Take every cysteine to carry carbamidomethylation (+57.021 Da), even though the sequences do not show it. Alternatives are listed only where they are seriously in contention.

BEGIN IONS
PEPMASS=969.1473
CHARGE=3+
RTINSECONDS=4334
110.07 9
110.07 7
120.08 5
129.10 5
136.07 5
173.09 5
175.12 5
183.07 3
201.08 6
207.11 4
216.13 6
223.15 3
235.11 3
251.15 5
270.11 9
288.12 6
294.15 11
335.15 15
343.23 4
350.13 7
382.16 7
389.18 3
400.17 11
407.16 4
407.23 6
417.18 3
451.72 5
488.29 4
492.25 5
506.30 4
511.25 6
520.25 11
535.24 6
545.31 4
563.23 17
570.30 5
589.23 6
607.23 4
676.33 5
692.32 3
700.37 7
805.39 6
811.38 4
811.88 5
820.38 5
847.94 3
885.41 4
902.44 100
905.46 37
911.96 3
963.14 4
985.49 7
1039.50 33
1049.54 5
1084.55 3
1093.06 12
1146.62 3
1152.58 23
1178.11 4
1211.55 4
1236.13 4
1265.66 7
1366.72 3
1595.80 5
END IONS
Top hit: EASFDGISKFEVNNTILHPEIVECR as its M+1 isotope [high]
PTMs: only the fixed ones; Chemical formula: C127H198N34O42S; Monoisotopic mass: 2903.4124 Da; Intensity explained: 68%; Protein: Xaa-Pro dipeptidase (PEPD, P12955); Location: 160-184; Precursor neutral mass: 2904.420 Da (M+1 peak)
Peaks accounted for: 902.44 y(7), 1039.50 y(8), 1152.58 y(9), 335.15 y(2), 1093.06 y(18)^2, 520.25 y(8)^2, 270.11 b(3)-H2O, 985.49 y(16)^2, 1265.66 y(10), 350.13 internal SFD, 110.07 imm H, 288.12 b(3), 589.23 b(6)-H2O, 201.08 b(2), 805.39 y(6), 511.25 y(8)-H2O^2, 216.13 internal SK, 451.72 y(7)^2, 173.09 a(2), 811.88 b(15)-H2O^2 isotope, 120.08 imm F, 175.12 y(1), 1049.54 y(17)^2, 251.15 internal LH, 492.25 internal SKFE, 820.38 b(15)^2, 1211.55 b(11), 407.16 internal SFDG, 963.14 precursor-NH3^3, 1178.11 y(20)^2, 885.41 y(7)-NH3, 207.11 internal SF-CO, 811.38 b(15)-H2O^2, 607.23 b(6), 235.11 internal SF, 183.07 b(2)-H2O, 911.96 y(15)^2, 1084.55 y(18)-NH3^2, 223.15 internal LH-CO, 417.18 b(4)-H2O, 1366.72 y(11)

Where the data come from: The biological material was derived from Homo sapiens. Recorded for this sample: clinical group: histologically normal; time: adult; material: spinal cord; extract: basic reversed-phase peptide fractionation; method: basic reversed-phase fractionation, LTQ Orbitrap Elite; fraction: 14. Digested with trypsin. Frag. method: HCD.